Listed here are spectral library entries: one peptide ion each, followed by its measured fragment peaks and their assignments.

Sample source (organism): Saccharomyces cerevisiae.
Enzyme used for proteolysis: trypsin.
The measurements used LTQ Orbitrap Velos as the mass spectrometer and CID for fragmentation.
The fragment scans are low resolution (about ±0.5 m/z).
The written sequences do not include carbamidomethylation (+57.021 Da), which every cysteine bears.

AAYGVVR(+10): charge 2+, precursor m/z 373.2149
115.13 15 a_2+
119.05 1
136.13 28 imm Y
143.09 38 b_2+
147.12 2
158.13 1
171.24 3
175.11 9
185.16 5 y_1+
199.21 2
215.32 1
221.13 3
257.32 2
260.26 2
261.20 14
262.16 1
267.15 1
269.11 5
272.24 2
274.26 1
284.31 12 y_2+
285.31 1
288.27 1
292.27 2
293.60 2
294.31 1
302.28 100 y_5++
306.25 16 b_3+
307.35 1
318.43 1
320.24 2
327.30 2
329.39 1
335.34 4 a_4+
337.65 4
338.30 3
342.71 6
343.45 1
345.38 1
383.38 11 y_3+
415.40 1
434.36 3 a_5+
439.45 3
440.40 58 y_4+
441.38 2 y_4+ iso1
462.30 7 b_5+
473.34 1
561.35 2 b_6+
602.49 4
603.44 93 y_5+
604.43 5 y_5+ iso1
674.52 2 y_6+
Match confidence: very high, 99%

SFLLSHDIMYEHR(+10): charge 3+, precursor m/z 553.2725
162.01 2
185.16 3 y_1+
207.11 37 a_2+
208.10 5
235.13 20 b_2+
236.18 3
253.13 1
255.30 2
303.31 3
304.31 1
307.71 4 y_4++
321.43 1
322.26 10 y_2+
323.36 2
338.40 1
348.30 10 b_3+
349.37 1
373.21 2
392.34 2
429.97 3 y_6++
433.46 1
437.77 1
443.41 8 b_4-H2O+
451.36 7 y_3+
453.36 2
461.44 1
469.36 2
475.35 10 y_11+++
476.12 3
484.67 2
487.42 1
514.86 1
524.53 6
555.66 2
556.41 1
566.35 4
572.99 1
590.48 1
599.49 36 y_9++
600.36 5
613.31 2
614.35 23 y_4+
615.41 3 y_4+ iso1
647.12 4
651.45 1
656.03 58 y_10++
656.89 6
703.60 4 y_11-H2O++
704.58 1
712.57 100 y_11++
713.43 18
737.54 1
745.40 8 y_5+
746.41 2 y_5+ iso1
747.24 1
800.48 4 b_7+
801.38 2 b_7+ iso1
858.48 2 y_6+
859.61 2
913.56 5 b_8+
914.53 1 b_8+ iso1
973.56 4 y_7+
974.58 2 y_7+ iso1
1044.56 1 b_9+
Match confidence: very high, 99%

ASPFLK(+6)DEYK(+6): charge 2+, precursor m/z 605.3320
217.16 4
245.15 3
298.36 2 y_2-H2O+
314.31 1
315.31 1
316.28 21 y_2+
317.30 2
322.36 2
358.37 2
403.18 1
427.30 6 y_3-H2O+
428.26 1
445.34 5 y_3+
477.66 1
478.30 1
492.31 1
498.53 2
516.39 2 b_5+
517.50 6
526.38 100 y_8++
527.35 2
532.49 1
552.47 1
560.31 5 y_4+
561.26 2
565.70 1
570.06 6 y_9++
574.97 9
607.45 1
694.45 7 y_5+
695.55 1 y_5+ iso1
736.42 4
737.56 2
747.56 2 b_7-H2O+
765.48 3 b_7+
789.62 2
807.56 7 y_6+
808.62 3 y_6+ iso1
876.54 4 b_8-H2O+
877.54 2
894.62 8 b_8+
895.65 2 b_8+ iso1
899.55 2
954.62 3 y_7+
955.70 1 y_7+ iso1
1039.53 1
1050.65 1
1051.66 5 y_8+
1052.72 2 y_8+ iso1
1057.65 1 b_9+
Match confidence: very high, 99%

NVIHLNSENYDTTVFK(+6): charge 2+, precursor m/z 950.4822
436.43 15 a_4+
464.42 16 b_4+
500.46 29 y_4+
512.33 25
530.36 13
539.46 23
549.45 15 a_5+
556.46 45
557.44 21
577.47 32 b_5+
578.42 13 b_5+ iso1
600.50 14
601.41 23 y_5+
628.63 13
643.65 23
650.61 15 b_11++
668.62 17
691.57 17 b_6+
692.45 25
708.77 15
716.68 24 y_6+
721.71 13
723.44 15
767.62 15
769.59 37
770.89 16
776.54 17
778.75 14 b_7+ or y_13-H2O++
787.61 86 y_13++
788.56 14
805.67 20
835.24 14
843.97 29 y_14++
844.62 47
849.79 15
879.53 15 y_7+
880.86 19
890.12 27
891.69 16
897.69 45
898.97 13
905.92 27
906.88 14
907.78 30 b_8+
910.41 24
915.67 73
919.58 39
921.86 13
973.59 16
993.74 22 y_8+
1078.44 28
1093.71 21
1122.67 27 y_9+
1210.95 13
1248.86 16
1282.90 19
1300.61 16
1306.93 36
1323.67 100 y_11+
1324.77 58 y_11+ iso1
1436.92 74 y_12+
1437.93 50 y_12+ iso1
1574.00 53 y_13+
1574.82 25 y_13+ iso1
Match confidence: very high, 99%

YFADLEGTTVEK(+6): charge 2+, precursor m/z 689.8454
238.23 5
283.22 40 a_2+
284.27 6
311.24 22 b_2+
312.40 7
382.36 8 b_3+
390.41 9
447.39 5
482.37 10 y_4+
497.39 13 b_4+
513.34 5
526.43 8
539.29 7
542.36 16
543.37 9
565.39 5 y_5-H2O+
570.29 7
571.53 5
575.63 5
582.46 11 a_5+
583.42 6 y_5+
587.42 8
588.29 49
589.31 14
591.25 7
592.35 5
594.48 4
597.54 6
601.47 7
607.19 6
608.22 7
609.24 7
610.39 20 b_5+
611.40 9 b_5+ iso1
622.58 6
623.50 5
626.34 10
627.41 46
628.38 14
630.59 5
631.51 7
640.41 47 y_6+
641.43 11 y_6+ iso1
643.50 5
644.43 8
645.34 100
646.39 40
653.40 18
654.43 8
655.40 6
659.12 6
660.43 7
661.63 5
739.46 12 b_6+
751.41 5 y_7-H2O+
769.50 38 y_7+
770.43 5 y_7+ iso1
881.84 5
882.63 14 y_8+
997.62 18 y_9+
998.66 8
1050.70 5 y_10-H2O+
1068.74 53 y_10+
1069.74 28 y_10+ iso1
Match confidence: very high, 99%

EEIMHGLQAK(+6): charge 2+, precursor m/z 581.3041
185.21 9
221.16 41
224.20 12 y_2+
241.23 15 b_2-H2O+
249.17 24
259.15 17 b_2+
312.33 10
326.24 17
330.41 21 y_6++
335.40 14
354.28 36 b_3-H2O+
372.25 15 b_3+
377.32 25
378.29 27
379.32 11
395.65 22
409.28 9
425.31 24
441.30 11
447.40 9 y_4-H2O+
448.37 26 y_4-NH3+
452.40 25 y_8++
460.30 10
464.32 20
465.33 16
482.37 9
490.32 14
492.33 11
507.47 9
508.34 27
517.15 14
518.20 10
521.32 10
522.35 100 y_5+
523.36 18 y_5+ iso1
530.91 13
537.35 13
538.46 9
545.27 10
548.35 16
549.50 9
553.53 14
556.26 11
594.35 12
622.33 28 b_5-H2O+
623.37 9 b_5-H2O+ iso1
640.43 12 b_5+
659.47 81 y_6+
660.45 22 y_6+ iso1
671.36 38
672.39 9
679.37 15 b_6-H2O+
766.56 9
784.48 27
785.46 10
790.52 40 y_7+
791.52 10 y_7+ iso1
792.56 9
903.67 10 y_8+
913.51 28
914.54 12
920.56 17 b_8-H2O+
976.66 10
991.63 15
Match confidence: very high, 99%